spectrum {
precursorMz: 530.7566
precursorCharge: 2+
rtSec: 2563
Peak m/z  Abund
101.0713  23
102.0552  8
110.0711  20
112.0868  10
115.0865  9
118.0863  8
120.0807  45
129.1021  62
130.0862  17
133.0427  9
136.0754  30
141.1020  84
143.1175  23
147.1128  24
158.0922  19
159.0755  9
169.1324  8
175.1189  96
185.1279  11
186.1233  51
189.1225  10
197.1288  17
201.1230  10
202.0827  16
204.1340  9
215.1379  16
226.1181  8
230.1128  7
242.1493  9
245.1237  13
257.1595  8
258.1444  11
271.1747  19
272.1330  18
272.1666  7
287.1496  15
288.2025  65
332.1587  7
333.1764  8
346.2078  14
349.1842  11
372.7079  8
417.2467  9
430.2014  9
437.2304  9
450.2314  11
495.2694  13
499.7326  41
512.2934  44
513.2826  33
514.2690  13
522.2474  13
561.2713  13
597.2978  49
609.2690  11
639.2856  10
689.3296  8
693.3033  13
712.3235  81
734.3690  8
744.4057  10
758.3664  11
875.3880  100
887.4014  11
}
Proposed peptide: (+57.02)-KYDFTSSR (prob. 60%); or K(+57.02)YDFTSSR (prob. 25%)
From protein: Very-long-chain enoyl-CoA reductase (Tecr, Q9CY27)
Position in protein: 116-123
Fragment assignments (top candidate):
175.1189 → y1
450.2314 → y4
597.2978 → y5
875.3880 → y7
186.1233 → b1
349.1842 → b2
712.3235 → b5
158.0922 → y1-NH3
245.1237 → y2-NH3
332.1587 → b2-NH3
522.2474 → p-NH3²⁺
112.0868 → R-NH3 immonium
120.0807 → F immonium
136.0754 → Y immonium

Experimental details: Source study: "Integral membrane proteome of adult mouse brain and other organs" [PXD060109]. The sample under study is from Mus musculus. The digestion used trypsin.